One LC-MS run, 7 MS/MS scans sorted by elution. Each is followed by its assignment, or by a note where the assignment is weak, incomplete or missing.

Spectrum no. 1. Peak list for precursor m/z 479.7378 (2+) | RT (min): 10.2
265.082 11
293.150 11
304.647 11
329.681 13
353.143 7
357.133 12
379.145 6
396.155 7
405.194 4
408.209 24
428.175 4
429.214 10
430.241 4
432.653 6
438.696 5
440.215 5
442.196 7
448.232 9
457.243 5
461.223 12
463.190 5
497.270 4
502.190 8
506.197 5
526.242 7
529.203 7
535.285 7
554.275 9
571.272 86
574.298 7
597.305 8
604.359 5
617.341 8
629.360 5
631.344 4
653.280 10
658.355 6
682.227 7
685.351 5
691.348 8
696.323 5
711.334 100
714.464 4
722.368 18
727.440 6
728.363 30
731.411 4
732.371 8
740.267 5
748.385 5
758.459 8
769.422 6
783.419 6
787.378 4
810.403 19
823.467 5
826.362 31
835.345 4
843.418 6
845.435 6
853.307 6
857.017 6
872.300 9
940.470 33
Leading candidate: no reliable match
Precursor neutral mass: 957.461 Da

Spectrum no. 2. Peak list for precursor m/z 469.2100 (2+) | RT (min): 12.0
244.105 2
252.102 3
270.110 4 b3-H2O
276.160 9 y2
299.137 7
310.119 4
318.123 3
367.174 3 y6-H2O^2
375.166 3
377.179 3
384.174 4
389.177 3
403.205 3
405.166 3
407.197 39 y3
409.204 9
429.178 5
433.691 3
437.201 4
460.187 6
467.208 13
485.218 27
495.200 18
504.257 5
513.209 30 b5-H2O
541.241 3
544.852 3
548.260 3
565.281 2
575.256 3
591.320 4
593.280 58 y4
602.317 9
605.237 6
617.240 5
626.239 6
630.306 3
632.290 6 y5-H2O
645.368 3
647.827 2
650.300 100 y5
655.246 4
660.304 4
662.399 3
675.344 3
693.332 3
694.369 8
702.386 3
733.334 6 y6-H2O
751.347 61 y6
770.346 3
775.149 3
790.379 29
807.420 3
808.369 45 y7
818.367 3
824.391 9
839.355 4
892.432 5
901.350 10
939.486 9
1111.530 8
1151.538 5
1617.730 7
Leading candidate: EGTGWMEK
Confidence: 99%
Backbone bonds with an ion: 6 of 7; Precursor neutral mass: 936.405 Da; Order not fixed by the main ion series: E7-K8

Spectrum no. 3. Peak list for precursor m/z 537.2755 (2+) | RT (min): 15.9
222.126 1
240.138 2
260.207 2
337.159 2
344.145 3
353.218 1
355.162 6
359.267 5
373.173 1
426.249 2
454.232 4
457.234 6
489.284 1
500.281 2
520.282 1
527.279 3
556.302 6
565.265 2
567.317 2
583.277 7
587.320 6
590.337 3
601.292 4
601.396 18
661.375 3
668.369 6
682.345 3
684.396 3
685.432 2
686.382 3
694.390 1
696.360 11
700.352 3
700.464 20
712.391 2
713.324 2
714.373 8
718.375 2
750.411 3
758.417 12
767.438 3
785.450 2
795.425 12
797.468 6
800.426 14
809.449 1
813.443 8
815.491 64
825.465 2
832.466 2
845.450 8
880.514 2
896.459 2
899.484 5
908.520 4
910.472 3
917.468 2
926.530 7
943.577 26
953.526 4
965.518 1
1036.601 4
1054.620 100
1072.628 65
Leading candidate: not identified
Precursor neutral mass: 1072.536 Da
Several fragments fit a peptide of similar m/z: EKDVELVLK, 2+, precursor 536.82. Ions: 359.267 [y3] | 373.173 [b3] | 601.396 [y5] | 700.464 [y6] | 815.491 [y7] | 943.577 [y8]

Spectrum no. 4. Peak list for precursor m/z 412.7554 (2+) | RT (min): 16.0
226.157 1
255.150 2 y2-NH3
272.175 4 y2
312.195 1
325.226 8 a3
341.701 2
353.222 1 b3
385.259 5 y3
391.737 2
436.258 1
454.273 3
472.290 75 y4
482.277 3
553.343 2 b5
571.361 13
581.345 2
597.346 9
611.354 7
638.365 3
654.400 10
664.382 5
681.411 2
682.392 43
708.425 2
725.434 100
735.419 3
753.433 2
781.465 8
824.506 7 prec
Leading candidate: [Gln->pyro-Glu]-QIKSIPR
Confidence: 30%
Precursor neutral mass: 823.496 Da

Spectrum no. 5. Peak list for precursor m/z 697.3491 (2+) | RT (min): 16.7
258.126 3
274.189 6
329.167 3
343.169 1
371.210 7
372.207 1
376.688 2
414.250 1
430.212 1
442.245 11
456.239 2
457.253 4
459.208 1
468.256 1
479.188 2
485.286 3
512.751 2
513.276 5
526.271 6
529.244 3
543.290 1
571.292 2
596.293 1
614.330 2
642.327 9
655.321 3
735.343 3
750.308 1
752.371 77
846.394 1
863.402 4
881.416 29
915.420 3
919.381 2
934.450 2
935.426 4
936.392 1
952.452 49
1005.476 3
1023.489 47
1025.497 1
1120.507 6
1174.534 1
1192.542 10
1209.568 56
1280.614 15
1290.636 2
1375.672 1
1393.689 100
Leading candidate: unidentified
Precursor neutral mass: 1392.684 Da

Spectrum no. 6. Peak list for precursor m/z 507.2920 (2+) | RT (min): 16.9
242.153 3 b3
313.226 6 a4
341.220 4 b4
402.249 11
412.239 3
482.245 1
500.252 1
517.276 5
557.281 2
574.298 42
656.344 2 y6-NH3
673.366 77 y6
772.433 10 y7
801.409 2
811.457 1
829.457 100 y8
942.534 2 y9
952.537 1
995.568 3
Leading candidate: AIGVRTPDGK
Confidence: 80%
Precursor neutral mass: 1012.569 Da

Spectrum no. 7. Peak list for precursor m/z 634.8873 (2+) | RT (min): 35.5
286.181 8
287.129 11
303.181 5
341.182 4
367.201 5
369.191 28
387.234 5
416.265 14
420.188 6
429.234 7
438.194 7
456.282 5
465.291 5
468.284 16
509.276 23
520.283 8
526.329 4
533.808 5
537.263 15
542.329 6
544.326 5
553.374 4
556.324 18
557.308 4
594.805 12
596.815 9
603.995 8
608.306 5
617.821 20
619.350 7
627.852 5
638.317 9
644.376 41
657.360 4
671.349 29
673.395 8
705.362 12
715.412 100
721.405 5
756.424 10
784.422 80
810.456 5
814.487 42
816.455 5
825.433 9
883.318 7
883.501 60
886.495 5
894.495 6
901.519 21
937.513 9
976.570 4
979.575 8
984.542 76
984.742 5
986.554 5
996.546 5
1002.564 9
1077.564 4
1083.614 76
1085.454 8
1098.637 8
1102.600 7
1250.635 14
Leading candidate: unknown
Precursor neutral mass: 1267.760 Da

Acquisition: The sample material stems from Phytophthora nicotianae. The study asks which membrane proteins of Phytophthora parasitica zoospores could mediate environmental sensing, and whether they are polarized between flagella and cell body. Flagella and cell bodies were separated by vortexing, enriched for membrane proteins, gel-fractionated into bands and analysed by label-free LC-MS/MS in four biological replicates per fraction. Flagella and cell bodies separated, membrane proteins enriched (Mem-PER kit), SDS-PAGE gel bands trypsin-digested, C18 desalted; nanoElute C18 Aurora column, timsTOF Pro, positive DDA-PASEF, PEAKS label-free quantification. Experimental condition: material: zoospore flagella membrane fraction; time: zoospore stage; medium: V8 liquid medium, then 2% water agar for 7 days, zoospores released in water; extract: membrane-enriched (Mem-PER), SDS-PAGE gel band in-gel tryptic digest. The peptides come from proteins digested with trypsin. The instrument was timsTOF Pro.